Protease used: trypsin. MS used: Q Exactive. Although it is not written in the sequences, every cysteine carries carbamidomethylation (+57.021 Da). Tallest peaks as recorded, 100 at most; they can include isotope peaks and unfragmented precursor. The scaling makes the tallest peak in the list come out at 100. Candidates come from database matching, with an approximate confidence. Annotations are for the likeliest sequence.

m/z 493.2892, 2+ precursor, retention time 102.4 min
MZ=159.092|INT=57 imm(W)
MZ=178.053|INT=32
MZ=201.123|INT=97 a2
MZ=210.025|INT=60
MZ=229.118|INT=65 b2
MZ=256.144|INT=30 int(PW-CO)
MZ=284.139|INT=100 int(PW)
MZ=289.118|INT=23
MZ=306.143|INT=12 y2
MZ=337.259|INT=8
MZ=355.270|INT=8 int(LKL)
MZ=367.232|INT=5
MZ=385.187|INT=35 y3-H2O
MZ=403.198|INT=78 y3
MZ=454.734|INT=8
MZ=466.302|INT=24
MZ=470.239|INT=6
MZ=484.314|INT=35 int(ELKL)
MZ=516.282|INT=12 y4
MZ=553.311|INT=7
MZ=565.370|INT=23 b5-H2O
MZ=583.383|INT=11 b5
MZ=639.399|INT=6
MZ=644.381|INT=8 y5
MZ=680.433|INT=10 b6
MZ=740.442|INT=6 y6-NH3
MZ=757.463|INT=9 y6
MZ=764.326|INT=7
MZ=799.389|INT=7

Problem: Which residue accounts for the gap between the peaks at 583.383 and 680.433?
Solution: A difference of 97.050 is observed; it matches proline (P), residue mass 97.053.

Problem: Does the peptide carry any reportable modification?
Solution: Negative.

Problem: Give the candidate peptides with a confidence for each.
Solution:
1. VELKLPWT - very high